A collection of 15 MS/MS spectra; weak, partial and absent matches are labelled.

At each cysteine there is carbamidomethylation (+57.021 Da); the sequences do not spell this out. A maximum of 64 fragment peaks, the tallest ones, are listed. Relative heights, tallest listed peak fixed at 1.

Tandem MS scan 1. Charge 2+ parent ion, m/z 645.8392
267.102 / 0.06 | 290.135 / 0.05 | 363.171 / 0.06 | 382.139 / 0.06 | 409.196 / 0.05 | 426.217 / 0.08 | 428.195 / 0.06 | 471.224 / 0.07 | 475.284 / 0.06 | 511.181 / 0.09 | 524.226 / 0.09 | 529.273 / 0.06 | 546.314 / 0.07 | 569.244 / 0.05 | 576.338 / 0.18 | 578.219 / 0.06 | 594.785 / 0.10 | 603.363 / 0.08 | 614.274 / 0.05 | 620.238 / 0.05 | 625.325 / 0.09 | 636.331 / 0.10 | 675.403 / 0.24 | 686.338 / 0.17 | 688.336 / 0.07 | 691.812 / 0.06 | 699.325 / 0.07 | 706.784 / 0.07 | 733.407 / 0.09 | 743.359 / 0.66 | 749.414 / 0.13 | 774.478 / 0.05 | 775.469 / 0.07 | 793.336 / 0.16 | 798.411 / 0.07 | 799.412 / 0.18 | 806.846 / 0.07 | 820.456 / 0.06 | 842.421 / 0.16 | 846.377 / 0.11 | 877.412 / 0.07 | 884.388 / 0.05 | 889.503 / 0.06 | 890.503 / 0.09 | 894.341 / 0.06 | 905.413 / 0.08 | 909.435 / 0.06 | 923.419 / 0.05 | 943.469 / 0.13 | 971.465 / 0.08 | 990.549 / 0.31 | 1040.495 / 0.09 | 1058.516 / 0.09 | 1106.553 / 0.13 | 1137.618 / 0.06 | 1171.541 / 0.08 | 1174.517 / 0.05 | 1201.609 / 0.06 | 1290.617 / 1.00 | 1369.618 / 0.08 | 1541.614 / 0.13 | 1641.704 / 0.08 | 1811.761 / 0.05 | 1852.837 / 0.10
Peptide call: LAGDNALDVFQK (75%)
Precursor neutral mass: 1289.664 Da
Peak labels:
749.414,y6
1106.553,y10
636.331,y5
471.224,b5
820.456,y7

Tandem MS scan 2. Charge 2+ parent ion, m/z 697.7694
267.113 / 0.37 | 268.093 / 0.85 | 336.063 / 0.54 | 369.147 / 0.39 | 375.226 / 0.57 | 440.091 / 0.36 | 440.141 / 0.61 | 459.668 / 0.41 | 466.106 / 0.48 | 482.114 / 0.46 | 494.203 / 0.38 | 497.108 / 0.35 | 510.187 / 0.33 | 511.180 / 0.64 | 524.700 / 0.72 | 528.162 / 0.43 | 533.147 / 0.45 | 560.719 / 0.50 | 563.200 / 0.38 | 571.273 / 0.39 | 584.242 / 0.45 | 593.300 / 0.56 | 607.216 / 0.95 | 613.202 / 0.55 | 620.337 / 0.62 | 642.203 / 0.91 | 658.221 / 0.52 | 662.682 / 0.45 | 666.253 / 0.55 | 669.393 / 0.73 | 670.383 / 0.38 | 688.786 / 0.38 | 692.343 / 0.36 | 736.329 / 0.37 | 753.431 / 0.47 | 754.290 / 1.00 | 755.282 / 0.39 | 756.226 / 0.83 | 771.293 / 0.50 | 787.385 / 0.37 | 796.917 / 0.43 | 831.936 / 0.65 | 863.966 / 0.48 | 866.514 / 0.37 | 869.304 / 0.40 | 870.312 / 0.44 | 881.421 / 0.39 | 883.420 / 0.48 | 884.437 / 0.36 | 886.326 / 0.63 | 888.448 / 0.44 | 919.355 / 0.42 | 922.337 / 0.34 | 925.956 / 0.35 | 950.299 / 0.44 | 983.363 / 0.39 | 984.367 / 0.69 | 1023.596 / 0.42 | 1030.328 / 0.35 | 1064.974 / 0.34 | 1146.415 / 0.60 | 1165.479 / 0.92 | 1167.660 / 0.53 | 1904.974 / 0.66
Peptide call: no confident match
Precursor neutral mass: 1393.524 Da

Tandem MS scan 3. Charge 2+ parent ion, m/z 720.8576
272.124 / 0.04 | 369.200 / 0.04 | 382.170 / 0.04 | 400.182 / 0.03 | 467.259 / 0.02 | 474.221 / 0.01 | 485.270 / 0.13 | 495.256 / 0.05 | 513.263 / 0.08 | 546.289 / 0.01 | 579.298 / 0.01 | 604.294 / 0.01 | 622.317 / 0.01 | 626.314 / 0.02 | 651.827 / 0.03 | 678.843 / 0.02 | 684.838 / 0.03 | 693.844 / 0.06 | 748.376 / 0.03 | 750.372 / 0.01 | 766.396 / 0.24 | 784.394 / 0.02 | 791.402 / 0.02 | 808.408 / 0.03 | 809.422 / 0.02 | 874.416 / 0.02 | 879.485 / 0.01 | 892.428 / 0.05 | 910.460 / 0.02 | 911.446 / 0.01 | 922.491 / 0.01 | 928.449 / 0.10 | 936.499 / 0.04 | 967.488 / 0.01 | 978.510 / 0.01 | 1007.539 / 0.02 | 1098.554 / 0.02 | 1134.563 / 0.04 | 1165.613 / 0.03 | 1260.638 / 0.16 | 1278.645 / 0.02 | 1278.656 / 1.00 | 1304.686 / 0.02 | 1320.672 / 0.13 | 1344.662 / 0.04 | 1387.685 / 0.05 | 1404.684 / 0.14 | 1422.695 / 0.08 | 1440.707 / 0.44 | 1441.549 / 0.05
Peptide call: no reliable match
Precursor neutral mass: 1439.701 Da

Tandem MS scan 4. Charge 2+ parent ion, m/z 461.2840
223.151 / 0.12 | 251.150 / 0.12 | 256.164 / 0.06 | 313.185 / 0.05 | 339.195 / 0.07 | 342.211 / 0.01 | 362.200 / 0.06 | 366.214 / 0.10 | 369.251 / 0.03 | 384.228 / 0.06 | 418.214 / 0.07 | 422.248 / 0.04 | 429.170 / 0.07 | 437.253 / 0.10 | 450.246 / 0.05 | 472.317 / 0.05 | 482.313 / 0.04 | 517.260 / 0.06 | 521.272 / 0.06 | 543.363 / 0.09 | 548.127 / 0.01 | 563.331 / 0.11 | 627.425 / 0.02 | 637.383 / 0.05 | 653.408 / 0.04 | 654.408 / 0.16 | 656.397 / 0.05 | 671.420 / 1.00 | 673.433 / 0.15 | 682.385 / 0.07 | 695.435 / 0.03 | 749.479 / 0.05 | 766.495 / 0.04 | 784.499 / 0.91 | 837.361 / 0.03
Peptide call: HIQALAIR (95%)
Calculated mass: 920.5556 Da; Bonds covered: 5 of 7; Precursor neutral mass: 920.553 Da
Peak labels:
671.420,y6
784.499,y7
223.151,a2
251.150,b2
563.331,b5
543.363,y5
256.164,int ALA
313.185,int IQA
450.246,b4
472.317,y4
422.248,a4
369.251,int ALAI
342.211,y3-NH3

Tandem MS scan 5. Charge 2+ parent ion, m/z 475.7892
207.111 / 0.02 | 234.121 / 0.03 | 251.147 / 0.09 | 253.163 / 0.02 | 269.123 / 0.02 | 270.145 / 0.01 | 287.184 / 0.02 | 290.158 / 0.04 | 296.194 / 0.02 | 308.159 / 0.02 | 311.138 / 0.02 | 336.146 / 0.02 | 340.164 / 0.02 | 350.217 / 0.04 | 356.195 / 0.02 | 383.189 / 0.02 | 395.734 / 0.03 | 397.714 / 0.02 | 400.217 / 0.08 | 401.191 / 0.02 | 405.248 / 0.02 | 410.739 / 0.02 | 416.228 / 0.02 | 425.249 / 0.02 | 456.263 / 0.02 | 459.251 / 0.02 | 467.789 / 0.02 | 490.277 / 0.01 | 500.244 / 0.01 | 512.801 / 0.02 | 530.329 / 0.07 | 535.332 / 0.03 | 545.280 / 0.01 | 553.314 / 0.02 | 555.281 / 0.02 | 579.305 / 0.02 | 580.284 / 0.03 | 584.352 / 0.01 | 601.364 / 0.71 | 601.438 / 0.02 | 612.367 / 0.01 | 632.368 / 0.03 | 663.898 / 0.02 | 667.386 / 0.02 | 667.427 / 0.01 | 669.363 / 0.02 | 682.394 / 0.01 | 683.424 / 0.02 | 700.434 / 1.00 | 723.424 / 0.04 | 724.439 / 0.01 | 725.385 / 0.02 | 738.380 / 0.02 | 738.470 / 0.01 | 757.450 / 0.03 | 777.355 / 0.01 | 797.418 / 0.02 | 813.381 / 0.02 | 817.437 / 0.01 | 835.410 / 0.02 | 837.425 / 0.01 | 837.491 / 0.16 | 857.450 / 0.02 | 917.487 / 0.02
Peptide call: LHVAILER (75%)
Precursor neutral mass: 949.564 Da
Peak labels:
700.434,y6
601.364,y5
837.491,y7
251.147,b2
400.217,y3-NH3
530.329,y4
350.217,b3
410.739,y7-NH3++

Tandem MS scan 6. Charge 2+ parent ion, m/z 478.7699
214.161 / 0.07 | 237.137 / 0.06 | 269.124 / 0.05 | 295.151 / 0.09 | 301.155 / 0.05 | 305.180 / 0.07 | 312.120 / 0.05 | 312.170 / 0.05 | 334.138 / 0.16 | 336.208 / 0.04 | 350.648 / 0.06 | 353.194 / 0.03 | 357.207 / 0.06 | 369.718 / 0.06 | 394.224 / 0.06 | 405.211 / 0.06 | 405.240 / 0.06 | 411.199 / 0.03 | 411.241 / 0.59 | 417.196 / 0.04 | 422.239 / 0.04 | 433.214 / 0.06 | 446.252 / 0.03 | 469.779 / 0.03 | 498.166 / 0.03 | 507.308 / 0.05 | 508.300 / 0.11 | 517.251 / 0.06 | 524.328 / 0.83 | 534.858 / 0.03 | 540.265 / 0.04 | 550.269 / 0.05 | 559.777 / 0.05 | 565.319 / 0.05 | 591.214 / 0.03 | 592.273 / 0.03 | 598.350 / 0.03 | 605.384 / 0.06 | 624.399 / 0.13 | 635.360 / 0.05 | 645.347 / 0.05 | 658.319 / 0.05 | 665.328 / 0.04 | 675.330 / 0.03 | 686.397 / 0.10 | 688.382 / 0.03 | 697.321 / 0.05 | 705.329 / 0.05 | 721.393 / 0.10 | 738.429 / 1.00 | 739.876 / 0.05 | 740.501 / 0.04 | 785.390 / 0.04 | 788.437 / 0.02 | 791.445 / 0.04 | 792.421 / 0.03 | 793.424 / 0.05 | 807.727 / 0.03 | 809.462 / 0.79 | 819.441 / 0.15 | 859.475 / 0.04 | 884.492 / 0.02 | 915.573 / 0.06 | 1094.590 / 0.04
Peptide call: FADVIVHR (75%)
Precursor neutral mass: 955.525 Da
Peak labels:
738.429,y6
524.328,y4
809.462,y7
411.241,y3
334.138,b3
721.393,y6-NH3
295.151,y2-NH3
433.214,b4
405.211,a4
369.718,y6++
394.224,y3-NH3
405.240,y7++
237.137,int VH
507.308,y4-NH3
791.445,y7-H2O
792.421,y7-NH3

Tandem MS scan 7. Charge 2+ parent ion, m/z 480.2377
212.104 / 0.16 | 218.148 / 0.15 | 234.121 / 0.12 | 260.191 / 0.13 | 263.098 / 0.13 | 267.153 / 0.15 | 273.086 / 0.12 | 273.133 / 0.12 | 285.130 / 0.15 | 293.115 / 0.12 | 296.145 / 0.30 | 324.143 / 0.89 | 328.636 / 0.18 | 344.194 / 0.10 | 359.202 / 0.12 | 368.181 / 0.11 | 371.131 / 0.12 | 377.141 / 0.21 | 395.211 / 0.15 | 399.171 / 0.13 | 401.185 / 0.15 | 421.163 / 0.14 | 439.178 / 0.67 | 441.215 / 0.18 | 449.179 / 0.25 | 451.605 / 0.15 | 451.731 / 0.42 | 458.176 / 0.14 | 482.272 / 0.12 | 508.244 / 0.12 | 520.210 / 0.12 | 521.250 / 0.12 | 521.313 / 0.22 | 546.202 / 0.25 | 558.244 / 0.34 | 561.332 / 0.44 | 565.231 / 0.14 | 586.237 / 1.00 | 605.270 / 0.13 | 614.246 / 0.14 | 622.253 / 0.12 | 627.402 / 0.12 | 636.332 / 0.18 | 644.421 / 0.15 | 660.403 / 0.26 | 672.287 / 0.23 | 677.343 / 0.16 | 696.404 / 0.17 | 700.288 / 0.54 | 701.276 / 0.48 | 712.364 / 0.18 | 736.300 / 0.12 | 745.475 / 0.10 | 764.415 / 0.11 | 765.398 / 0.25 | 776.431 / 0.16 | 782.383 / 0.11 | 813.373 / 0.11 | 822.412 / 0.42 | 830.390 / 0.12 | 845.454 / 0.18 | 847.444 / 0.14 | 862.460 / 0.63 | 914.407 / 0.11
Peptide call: HWDFNIK (90%)
Calculated mass: 958.4661 Da; Bonds covered: 6 of 6; Precursor neutral mass: 958.461 Da
Peak labels:
586.237,b4
324.143,b2
439.178,b3
700.288,b5
822.412,y6
558.244,a4
296.145,a2
449.179,int WDF
672.287,a5
521.313,y4
636.332,y5
421.163,b3-H2O
813.373,b6

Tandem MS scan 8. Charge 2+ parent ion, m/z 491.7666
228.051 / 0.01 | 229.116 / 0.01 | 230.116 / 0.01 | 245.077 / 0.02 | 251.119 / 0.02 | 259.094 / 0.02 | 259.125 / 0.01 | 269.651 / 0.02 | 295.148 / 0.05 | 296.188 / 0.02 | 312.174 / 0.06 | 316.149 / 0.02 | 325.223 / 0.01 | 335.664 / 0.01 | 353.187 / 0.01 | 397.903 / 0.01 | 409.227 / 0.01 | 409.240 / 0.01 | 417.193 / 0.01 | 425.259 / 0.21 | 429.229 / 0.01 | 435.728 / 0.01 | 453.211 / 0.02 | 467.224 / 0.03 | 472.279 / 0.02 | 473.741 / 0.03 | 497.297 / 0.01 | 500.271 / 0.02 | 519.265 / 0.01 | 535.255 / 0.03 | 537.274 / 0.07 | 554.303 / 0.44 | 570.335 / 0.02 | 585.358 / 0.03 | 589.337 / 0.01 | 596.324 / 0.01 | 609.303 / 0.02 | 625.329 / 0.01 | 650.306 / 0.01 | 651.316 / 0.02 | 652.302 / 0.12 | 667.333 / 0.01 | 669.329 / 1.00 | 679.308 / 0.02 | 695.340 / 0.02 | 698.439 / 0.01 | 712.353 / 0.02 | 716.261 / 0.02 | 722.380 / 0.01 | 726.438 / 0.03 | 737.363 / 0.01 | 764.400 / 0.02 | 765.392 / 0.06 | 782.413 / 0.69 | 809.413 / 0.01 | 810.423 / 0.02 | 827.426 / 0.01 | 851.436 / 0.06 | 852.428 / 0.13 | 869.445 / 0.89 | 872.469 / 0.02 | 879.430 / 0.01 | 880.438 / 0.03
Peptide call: LSLDELHR (98%)
Calculated mass: 981.5243 Da; Bonds covered: 6 of 7; Precursor neutral mass: 981.519 Da
Peak labels:
669.329,y5
869.445,y7
782.413,y6
554.303,y4
425.259,y3
652.302,y5-NH3
537.274,y4-NH3
851.436,y7-H2O
312.174,y2
765.392,y6-NH3
295.148,y2-NH3
316.149,int SLD
651.316,y5-H2O
764.400,y6-H2O
245.077,int DE
229.116,int LD
429.229,b4

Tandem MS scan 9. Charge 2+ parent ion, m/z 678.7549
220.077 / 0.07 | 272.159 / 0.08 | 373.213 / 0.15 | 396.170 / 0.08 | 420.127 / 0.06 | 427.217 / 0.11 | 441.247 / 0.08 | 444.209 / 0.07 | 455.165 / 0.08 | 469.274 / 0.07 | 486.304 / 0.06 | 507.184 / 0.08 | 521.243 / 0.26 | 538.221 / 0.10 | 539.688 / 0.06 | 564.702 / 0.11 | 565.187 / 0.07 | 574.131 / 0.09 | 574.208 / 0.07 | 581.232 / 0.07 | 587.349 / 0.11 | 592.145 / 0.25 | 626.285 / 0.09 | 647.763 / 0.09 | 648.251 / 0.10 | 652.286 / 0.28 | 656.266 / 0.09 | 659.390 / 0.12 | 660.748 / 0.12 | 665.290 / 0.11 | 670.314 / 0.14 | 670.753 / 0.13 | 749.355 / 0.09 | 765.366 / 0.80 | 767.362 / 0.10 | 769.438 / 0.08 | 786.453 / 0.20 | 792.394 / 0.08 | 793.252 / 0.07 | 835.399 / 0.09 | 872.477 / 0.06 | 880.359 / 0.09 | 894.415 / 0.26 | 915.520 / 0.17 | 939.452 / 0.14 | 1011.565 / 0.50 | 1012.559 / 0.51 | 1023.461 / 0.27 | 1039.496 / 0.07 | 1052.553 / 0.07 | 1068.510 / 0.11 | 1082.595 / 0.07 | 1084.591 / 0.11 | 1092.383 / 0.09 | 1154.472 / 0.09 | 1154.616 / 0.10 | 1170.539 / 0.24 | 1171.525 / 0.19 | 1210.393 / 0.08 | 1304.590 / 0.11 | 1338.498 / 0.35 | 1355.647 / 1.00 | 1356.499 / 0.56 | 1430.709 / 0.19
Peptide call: none found
Precursor neutral mass: 1355.495 Da

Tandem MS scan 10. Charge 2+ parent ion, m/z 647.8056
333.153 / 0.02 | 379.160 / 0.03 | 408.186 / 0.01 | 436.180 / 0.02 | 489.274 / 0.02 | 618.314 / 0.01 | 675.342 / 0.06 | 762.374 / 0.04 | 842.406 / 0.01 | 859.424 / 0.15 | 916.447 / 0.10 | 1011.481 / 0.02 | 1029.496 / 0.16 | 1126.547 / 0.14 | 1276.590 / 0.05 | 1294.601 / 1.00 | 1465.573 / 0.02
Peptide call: unassigned
Precursor neutral mass: 1293.597 Da

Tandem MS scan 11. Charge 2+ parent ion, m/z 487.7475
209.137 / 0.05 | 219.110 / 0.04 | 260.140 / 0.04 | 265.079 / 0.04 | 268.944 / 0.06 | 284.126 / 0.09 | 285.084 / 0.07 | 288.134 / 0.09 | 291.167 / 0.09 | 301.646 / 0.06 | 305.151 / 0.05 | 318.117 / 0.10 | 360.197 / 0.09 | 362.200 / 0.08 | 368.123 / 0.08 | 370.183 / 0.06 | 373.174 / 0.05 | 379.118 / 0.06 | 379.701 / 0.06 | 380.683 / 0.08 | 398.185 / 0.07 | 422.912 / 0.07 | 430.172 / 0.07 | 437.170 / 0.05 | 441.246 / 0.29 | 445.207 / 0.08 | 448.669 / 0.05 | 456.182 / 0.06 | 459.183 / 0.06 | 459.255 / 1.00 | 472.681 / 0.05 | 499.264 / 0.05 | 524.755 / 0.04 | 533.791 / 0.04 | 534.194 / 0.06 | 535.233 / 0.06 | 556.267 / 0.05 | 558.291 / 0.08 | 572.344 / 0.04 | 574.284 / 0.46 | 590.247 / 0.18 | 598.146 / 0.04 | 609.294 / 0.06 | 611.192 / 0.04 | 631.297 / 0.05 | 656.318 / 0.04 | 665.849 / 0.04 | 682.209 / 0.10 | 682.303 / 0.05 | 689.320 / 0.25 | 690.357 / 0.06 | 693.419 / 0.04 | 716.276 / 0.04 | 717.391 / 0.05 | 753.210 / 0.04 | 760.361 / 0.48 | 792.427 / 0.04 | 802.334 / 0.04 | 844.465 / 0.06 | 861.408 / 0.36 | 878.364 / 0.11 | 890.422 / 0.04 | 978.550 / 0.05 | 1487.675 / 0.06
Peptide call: LTWDPASGK (98%)
Calculated mass: 973.4869 Da; Bonds covered: 6 of 8; Precursor neutral mass: 973.480 Da
Peak labels:
459.255,y5
760.361,y7
574.284,y6
861.408,y8
441.246,y5-H2O
288.134,int TW
291.167,y3
362.200,y4
380.683,y7++
556.267,y6-H2O
260.140,int TW-CO

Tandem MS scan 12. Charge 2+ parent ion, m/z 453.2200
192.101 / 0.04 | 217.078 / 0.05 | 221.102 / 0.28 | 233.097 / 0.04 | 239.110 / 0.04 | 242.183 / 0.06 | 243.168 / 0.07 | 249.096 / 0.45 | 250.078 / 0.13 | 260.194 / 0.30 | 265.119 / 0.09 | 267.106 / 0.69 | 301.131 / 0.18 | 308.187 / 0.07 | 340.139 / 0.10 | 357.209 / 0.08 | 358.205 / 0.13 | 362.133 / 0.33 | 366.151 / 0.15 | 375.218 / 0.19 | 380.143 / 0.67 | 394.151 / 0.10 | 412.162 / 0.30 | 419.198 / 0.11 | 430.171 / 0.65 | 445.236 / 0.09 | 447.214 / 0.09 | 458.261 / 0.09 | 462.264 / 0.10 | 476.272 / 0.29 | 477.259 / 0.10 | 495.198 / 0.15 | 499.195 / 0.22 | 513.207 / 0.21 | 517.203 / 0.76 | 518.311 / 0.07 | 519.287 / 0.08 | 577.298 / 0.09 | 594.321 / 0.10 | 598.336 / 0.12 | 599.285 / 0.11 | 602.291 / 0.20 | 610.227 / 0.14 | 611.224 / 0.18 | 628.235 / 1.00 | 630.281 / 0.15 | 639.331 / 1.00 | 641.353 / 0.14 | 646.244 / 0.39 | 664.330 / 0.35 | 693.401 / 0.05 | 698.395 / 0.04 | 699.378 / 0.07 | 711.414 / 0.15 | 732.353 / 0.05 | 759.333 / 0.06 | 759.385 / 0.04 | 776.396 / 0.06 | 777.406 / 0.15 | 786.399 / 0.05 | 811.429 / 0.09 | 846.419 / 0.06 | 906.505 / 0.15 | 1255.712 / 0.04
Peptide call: EHYTDLK (95%)
Calculated mass: 904.4290 Da; Bonds covered: 6 of 6; Precursor neutral mass: 904.425 Da
Peak labels:
639.331,y5
628.235,b5-H2O
517.203,int HYTD
267.106,b2
380.143,int YTD
430.171,b3
249.096,b2-H2O
646.244,b5
362.133,int YTD-H2O
260.194,y2
412.162,b3-H2O
476.272,y4
513.207,b4-H2O
375.218,y3
458.261,y4-H2O
265.119,int YT
357.209,y3-H2O
243.168,y2-NH3
759.333,b6
776.396,y6
239.110,a2

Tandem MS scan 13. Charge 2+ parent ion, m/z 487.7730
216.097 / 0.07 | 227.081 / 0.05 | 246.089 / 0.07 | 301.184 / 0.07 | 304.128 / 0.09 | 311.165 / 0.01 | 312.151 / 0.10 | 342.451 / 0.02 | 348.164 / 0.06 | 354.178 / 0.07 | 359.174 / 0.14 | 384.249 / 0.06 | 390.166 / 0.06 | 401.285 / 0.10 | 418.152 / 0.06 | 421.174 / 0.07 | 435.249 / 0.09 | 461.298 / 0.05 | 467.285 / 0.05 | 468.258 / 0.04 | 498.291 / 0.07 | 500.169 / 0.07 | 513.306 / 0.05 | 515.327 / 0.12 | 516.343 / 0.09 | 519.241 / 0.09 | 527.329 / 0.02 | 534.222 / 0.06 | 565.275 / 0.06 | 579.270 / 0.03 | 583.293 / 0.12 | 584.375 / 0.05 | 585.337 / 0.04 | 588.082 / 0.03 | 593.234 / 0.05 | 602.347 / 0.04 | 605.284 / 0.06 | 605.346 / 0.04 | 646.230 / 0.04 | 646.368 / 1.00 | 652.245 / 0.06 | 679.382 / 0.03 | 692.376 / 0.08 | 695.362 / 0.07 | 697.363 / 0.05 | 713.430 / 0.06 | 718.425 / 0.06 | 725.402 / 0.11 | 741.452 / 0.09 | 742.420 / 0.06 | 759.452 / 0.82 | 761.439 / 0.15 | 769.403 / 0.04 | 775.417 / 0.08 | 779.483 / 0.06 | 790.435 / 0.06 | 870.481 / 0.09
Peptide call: SQLMNLIR (70%)
Precursor neutral mass: 973.531 Da
Peak labels:
646.368,y5
759.452,y6
359.174,int LMN
515.327,y4
312.151,b3-NH3
401.285,y3
870.481,y7-NH3
301.184,a3
246.089,int MN
216.097,b2
742.420,y6-NH3

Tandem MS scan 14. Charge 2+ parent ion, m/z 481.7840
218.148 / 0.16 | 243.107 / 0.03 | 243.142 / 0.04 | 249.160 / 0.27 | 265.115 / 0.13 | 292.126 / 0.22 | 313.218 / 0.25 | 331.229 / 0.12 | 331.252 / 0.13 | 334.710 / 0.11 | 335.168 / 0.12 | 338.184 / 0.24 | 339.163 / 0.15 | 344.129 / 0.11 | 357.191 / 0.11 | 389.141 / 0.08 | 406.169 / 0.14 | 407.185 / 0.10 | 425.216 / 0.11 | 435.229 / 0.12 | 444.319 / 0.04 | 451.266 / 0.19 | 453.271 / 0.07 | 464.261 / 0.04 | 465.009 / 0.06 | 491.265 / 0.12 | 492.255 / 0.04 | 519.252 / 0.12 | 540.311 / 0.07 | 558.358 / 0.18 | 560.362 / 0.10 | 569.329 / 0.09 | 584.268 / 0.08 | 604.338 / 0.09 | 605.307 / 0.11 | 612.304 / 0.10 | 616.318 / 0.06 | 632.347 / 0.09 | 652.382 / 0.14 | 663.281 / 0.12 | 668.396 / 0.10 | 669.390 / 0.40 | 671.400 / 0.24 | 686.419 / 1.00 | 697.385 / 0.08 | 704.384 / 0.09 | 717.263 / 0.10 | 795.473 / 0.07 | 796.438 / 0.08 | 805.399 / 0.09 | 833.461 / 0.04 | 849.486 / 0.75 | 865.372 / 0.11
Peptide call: LYQNLLAK (95%)
Calculated mass: 961.5597 Da; Bonds covered: 6 of 7; Precursor neutral mass: 961.553 Da
Peak labels:
686.419,y6
849.486,y7
669.390,y6-NH3
249.160,a2
292.126,int YQ
558.358,y5
218.148,y2
406.169,int YQN
519.252,b4
331.229,y3
632.347,b5
444.319,y4
243.107,int QN

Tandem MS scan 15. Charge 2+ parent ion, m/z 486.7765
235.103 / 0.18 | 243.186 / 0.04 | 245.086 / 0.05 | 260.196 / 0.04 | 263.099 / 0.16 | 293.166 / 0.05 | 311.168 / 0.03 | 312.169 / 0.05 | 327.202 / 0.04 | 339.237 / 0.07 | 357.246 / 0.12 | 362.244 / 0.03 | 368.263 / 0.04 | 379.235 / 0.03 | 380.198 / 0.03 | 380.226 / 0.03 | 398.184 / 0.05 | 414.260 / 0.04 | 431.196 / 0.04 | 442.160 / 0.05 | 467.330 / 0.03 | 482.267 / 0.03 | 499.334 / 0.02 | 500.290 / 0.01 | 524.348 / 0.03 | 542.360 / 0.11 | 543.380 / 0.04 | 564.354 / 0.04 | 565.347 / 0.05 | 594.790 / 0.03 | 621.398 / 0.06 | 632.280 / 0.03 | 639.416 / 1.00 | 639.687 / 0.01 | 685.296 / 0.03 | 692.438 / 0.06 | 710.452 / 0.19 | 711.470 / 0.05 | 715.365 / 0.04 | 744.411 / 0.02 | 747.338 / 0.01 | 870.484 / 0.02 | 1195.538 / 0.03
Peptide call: DFAPGKPLK (90%)
Calculated mass: 971.5440 Da; Bonds covered: 5 of 8; Precursor neutral mass: 971.538 Da
Peak labels:
639.416,y6
710.452,y7
235.103,a2
263.099,b2
357.246,y3
542.360,y5
339.237,y3-H2O
245.086,b2-H2O
260.196,y2
431.196,b4
380.226,int PGKP
467.330,y4-H2O

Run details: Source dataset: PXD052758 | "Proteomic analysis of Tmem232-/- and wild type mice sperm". The sample analysed here came from Mus musculus. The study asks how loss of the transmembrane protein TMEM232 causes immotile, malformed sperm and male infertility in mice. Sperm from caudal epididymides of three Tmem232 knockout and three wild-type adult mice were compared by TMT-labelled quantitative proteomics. The peptides result from digestion with trypsin. Spectra from timsTOF Pro. The software merged each recognised isotope cluster into one peak at charge 1.